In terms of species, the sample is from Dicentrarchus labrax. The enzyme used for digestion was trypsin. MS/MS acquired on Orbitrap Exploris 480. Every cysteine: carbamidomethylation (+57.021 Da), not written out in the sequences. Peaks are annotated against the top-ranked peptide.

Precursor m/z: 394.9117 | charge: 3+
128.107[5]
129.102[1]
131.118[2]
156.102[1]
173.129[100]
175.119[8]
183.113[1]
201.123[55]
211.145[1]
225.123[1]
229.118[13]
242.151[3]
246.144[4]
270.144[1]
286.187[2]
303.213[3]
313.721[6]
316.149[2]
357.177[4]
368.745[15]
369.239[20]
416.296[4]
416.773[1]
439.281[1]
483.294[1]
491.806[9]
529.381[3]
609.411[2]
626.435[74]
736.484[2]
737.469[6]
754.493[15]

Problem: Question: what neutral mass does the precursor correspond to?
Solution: 1181.713 Da, obtained as 3 × (m/z − 1.00728).

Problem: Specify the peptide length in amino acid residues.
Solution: Number of residues: 10.

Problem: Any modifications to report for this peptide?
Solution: No, none to report.

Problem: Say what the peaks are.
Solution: a2 173.129, y1 175.119, b2-H2O 183.113, b2 201.123, PL internal 211.145, ID internal 229.118, IQ internal 242.151, y2-NH3 286.187, y2 303.213, y5 2+ 313.721, b3 316.149, DIQ internal 357.177, y6-NH3 2+ 369.239, y3 416.296, y8-NH3 2+ 483.294, y8 2+ 491.806, y4 529.381, y5-NH3 609.411, y5 626.435, y6-NH3 737.469, y6 754.493

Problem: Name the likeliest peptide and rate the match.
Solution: SIDIQPLLKR [firm]

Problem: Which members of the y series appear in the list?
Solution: y1, y2, y3, y4, y5, y6 and y8.